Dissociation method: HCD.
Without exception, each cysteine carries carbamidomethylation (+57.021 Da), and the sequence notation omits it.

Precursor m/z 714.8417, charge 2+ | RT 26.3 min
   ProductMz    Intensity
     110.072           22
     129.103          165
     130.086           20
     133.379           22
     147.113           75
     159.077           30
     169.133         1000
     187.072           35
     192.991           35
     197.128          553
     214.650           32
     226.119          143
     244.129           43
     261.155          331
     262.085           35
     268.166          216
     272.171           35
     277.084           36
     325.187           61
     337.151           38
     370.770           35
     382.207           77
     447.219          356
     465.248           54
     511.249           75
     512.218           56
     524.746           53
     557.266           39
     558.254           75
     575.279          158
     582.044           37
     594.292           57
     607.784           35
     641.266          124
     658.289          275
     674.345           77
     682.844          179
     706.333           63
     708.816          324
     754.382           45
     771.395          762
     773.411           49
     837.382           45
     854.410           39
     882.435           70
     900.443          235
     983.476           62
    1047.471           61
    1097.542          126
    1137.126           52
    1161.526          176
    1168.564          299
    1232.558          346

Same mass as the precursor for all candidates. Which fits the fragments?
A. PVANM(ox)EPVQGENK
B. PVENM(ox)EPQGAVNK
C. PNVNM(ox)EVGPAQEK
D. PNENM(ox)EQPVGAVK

Answer: A
Totals of matched b and y ions: 15 for A, 4 for B, 1 for C and 1 for D.

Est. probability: 0.99
Ion assignments: 147.113 = y1, 261.155 = y2, 447.219 = y4, 575.279 = y5, 674.345 = y6, 771.395 = y7, 900.443 = y8, 1047.471 = y9, 1161.526 = y10, 1232.558 = y11, 197.128 = b2, 268.166 = b3, 382.207 = b4, 658.289 = b6, 854.410 = b8, 129.103 = y1-18, 130.086 = y1-17, 244.129 = y2-17, 557.266 = y5-18, 558.254 = y5-17, 754.382 = y7-17, 882.435 = y8-18, 983.476 = y9-64, 1168.564 = y11-64, 607.784 = y11-18^2+, 465.248 = b5-64, 512.218 = b5-17, 594.292 = b6-64, 641.266 = b6-17, 837.382 = b8-17, 169.133 = a2, 682.844 = precursor-64^2+, 706.333 = precursor-17^2+, 159.077 = int. GE-28, 187.072 = int. GE, 262.085 = int. NM(ox), 277.084 = int. M(ox)E, 325.187 = int. PVQ, 511.249 = int. PVQGE